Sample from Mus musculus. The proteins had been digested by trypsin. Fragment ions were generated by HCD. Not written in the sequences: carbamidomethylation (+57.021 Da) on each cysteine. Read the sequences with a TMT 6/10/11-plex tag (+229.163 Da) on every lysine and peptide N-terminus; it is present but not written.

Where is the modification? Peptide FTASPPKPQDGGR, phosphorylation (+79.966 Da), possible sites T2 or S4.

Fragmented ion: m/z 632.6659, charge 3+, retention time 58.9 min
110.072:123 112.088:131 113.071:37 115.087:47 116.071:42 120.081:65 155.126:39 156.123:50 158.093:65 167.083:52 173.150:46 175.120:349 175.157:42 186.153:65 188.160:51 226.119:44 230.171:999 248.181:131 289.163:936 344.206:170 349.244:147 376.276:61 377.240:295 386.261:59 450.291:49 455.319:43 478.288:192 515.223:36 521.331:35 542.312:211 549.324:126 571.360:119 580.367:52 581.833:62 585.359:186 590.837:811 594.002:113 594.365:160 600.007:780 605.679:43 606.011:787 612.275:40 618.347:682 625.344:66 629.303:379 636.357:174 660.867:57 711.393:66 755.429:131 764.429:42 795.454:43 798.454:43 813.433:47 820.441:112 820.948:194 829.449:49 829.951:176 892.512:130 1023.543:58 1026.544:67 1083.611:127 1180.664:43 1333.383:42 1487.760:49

FTAS[Phospho]PPKPQDGGR, modified at S4. Localization to S4 is in line with b2+ at 478.288 and b3+ at 549.324; localization to T2 is not.

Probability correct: 0.99
Fragment annotation:
175.120  y1+
289.163  y3+
629.303  y6+
1083.611  y8+
542.312  y8++
1180.664  y9+
590.837  y9++
377.240  b1+
478.288  b2+
549.324  b3+
158.093  y1-NH3+
515.223  y5-NH3+
612.275  y6-NH3+
581.833  y9-H2O++
660.867  y11-H3PO4++
711.393  y12-H3PO4++
618.347  b4-H3PO4+
585.359  b7-H3PO4++
625.344  b7-H2O++
755.429  b10-H3PO4++
349.244  a1+
450.291  a2+
521.331  a3+
600.007  p-H3PO4+++
226.119  int. PQ
455.319  int. PK
795.454  int. PKPQD
892.512  int. PPKPQD
112.088  imm. R-NH3
120.081  imm. F
230.171  intact tag